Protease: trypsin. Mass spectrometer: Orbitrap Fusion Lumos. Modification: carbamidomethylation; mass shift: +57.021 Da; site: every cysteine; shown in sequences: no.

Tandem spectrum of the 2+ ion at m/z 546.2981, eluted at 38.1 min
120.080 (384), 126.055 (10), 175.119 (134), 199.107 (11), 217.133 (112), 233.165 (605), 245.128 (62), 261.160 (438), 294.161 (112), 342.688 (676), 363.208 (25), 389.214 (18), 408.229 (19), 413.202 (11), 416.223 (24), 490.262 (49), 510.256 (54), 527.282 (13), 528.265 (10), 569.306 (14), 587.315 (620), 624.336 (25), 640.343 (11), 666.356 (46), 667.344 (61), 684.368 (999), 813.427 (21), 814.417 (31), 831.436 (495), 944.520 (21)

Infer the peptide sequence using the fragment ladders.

Charge 2+ and m/z 546.2981 put the neutral mass of the precursor at 1090.582 Da.

y ions: C-terminus first, starting mass water plus a proton (19.018):
y1 175.119: +156.101 = R
y3 389.214: +214.095 = a gap (could be D + V, in either order)
y4 490.262: +101.048 = T
y5 587.315: +97.053 = P
y6 684.368: +97.053 = P
y7 831.436: +147.068 = F
y8 944.520: +113.084 = L/I
Last y ion to MH+: 147.07 = F

From a start of one proton (1.007), the b ions read from the N-terminal end:
b2 261.160: +260.153 = a gap (could be F + L/I, in either order)
b3 408.229: +147.069 = F

So far the sequence reads FLFPPT[214.095 Da]R, with masses in place of the unread parts. Each L may be isoleucine.

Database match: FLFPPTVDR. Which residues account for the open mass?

214.095 Da is VD, whose residues add up to 214.095.
Whole peptide: calculated 1090.581 Da, measured 1090.582.

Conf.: confident
Fragment matches: 120.080 -> imm(F) | 175.119 -> y1 | 199.107 -> int PT | 217.133 -> int FP-28 | 233.165 -> a2 | 245.128 -> int FP | 261.160 -> b2 | 294.161 -> y5^2 | 342.688 -> y6^2 | 389.214 -> y3 | 408.229 -> b3 | 413.202 -> int PTVD | 416.223 -> y7^2 | 490.262 -> y4 | 510.256 -> int PPTVD | 569.306 -> y5-18 | 587.315 -> y5 | 666.356 -> y6-18 | 667.344 -> y6-17 | 684.368 -> y6 | 813.427 -> y7-18 | 814.417 -> y7-17 | 831.436 -> y7 | 944.520 -> y8